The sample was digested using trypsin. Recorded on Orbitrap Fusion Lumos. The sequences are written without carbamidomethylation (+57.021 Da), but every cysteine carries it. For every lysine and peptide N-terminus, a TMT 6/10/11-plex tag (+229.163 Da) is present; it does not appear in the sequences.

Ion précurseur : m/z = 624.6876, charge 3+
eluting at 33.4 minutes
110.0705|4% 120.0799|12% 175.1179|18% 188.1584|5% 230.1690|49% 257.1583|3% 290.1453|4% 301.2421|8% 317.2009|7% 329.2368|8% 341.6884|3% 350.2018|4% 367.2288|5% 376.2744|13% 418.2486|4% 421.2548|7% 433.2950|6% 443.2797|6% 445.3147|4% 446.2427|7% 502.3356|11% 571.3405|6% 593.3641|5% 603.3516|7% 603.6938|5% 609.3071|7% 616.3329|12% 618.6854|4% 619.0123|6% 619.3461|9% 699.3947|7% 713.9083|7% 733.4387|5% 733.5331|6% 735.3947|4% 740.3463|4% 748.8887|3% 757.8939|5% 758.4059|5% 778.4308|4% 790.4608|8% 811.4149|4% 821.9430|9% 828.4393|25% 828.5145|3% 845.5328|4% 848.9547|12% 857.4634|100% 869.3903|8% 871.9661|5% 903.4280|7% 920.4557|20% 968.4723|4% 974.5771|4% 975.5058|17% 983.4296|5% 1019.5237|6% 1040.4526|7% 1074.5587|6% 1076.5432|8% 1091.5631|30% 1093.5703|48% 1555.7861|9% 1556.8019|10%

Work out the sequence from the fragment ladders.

Converting the precursor at m/z 624.6876 (3+) to neutral mass gives 1871.041 Da.

Reading the b ions from the N-terminus, with a proton (1.007) as the start:
b1 317.2009: +316.1936 = S with the terminal +229.16
b2 446.2427: +129.0418 = E
b3 609.3071: +163.0644 = Y
b4 740.3463: +131.0392 = M
b5 869.3903: +129.0440 = E
b6 983.4296: +114.0393 = N
b7 1040.4526: +57.0230 = G
MH+ less water exceeds the last b ion by 813.59, corresponding to a stretch of undetermined residues

Combined: SEYMENG[813.59 Da]. These steps give only the mass of each gap.

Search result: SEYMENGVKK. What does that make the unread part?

813.59 = VK(tmt)K(tmt) (calculated 813.584)
Its calculated mass is 1871.043 Da, and the precursor gives 1871.041.

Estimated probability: 99%
Ion assignments:
mz,ion
230.1690,tag ion
317.2009,b1
376.2744,y1
418.2486,a2
445.3147,y4^2
446.2427,b2
502.3356,y5^2
609.3071,b3
618.6854,parent-H2O^3
619.0123,parent-NH3^3
619.3461,parent-NH3^3 13C
713.9083,y8^2
733.5331,y2
740.3463,b4
748.8887,b9^2
778.4308,y9^2
869.3903,b5
983.4296,b6
1040.4526,b7